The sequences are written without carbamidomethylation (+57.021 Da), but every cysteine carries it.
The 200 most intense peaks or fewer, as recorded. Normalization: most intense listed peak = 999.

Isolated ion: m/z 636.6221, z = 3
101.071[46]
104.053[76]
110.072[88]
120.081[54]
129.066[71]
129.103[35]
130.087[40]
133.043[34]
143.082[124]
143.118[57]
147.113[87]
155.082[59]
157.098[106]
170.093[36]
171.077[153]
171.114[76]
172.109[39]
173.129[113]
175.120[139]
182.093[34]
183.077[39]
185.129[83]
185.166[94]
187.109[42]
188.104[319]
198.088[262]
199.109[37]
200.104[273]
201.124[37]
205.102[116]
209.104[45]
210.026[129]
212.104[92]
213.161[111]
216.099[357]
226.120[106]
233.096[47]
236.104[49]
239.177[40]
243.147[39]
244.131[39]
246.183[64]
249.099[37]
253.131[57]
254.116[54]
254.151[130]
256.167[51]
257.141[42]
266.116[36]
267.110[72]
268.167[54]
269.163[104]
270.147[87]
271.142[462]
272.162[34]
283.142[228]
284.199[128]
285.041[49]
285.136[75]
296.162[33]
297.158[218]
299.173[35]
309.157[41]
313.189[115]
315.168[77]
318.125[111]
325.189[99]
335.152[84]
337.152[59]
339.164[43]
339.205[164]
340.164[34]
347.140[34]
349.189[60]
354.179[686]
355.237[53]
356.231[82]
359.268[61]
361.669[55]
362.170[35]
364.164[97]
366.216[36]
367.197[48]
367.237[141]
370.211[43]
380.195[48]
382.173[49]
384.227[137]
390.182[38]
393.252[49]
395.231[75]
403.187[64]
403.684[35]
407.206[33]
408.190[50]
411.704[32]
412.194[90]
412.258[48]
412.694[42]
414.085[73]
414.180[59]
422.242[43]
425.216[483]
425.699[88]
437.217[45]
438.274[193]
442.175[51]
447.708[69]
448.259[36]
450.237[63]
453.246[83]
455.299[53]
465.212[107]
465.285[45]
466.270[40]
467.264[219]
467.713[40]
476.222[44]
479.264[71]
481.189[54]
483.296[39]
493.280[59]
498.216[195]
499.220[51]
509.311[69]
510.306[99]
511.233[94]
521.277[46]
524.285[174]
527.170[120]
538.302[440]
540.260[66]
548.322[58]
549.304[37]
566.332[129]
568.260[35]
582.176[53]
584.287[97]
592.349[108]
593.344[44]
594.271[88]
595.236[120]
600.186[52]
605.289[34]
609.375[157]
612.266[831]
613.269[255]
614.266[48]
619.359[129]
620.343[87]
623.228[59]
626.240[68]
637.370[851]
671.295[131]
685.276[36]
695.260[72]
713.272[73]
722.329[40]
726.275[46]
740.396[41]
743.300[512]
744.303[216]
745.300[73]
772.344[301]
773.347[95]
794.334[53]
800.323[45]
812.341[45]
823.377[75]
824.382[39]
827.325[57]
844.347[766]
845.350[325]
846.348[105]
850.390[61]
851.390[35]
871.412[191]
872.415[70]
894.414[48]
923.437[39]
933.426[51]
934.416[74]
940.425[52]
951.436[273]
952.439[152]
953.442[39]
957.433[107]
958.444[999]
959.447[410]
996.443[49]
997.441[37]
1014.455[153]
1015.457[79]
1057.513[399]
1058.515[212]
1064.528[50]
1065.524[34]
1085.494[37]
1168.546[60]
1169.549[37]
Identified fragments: 104.053 -> immonium M; 110.072 -> immonium H; 120.081 -> immonium F; 133.043 -> immonium C(cam); 171.114 -> a2; 175.120 -> y1; 199.109 -> b2; 254.151 -> GLT-H2O internal; 272.162 -> GLT internal; 283.142 -> PNA internal; 318.125 -> y2-NH3; 335.152 -> y2; 340.164 -> PNAG internal; 347.140 -> TMN internal; 364.164 -> PEH internal; 403.187 -> b7-H2O++; 412.194 -> b7++; 412.694 -> b7++ M+1; 414.180 -> EHF internal; 437.217 -> a4; 447.708 -> b8++; 453.246 -> PNAGL internal; 465.212 -> b4; 467.713 -> b9-NH3++; 476.222 -> b9++; 481.189 -> y3-NH3; 498.216 -> y3; 499.220 -> y3 M+1; 511.233 -> PEHF internal; 594.271 -> b5-H2O; 595.236 -> y4-NH3; 722.329 -> y12++; 726.275 -> y5-NH3; 743.300 -> y5; 744.303 -> y5 M+1; 745.300 -> y5 M+2; 823.377 -> b7; 824.382 -> b7 M+1; 827.325 -> y6-NH3; 844.347 -> y6; 845.350 -> y6 M+1; 846.348 -> y6 M+2; 894.414 -> b8; 923.437 -> a9; 933.426 -> b9-H2O; 934.416 -> b9-NH3; 951.436 -> b9; 952.439 -> b9 M+1; 953.442 -> b9 M+2; 957.433 -> y7; 996.443 -> y8-H2O; 997.441 -> y8-H2O M+1; 1014.455 -> y8; 1015.457 -> y8 M+1; 1064.528 -> b10; 1065.524 -> b10 M+1; 1085.494 -> y9
Putative peptide: TPEHFPNAGLTMNYCR, 99%
Modified residues: only the fixed ones
Molecular formula: C82H122N24O25S2
Theoretical neutral mass: 1906.8454 Da
Precursor mass error: -0.5 ppm
Bonds covered: 10 of 15
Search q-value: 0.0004
Source protein: Plasminogen (PLG, A0A6J2DWR4)
Protein positions: 414-429

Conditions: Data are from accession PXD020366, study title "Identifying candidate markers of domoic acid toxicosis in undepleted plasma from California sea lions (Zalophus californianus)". organism=Zalophus californianus. Sample details: material: plasma, undepleted. Cleavage enzyme: trypsin. MS/MS acquired on Orbitrap Fusion Lumos.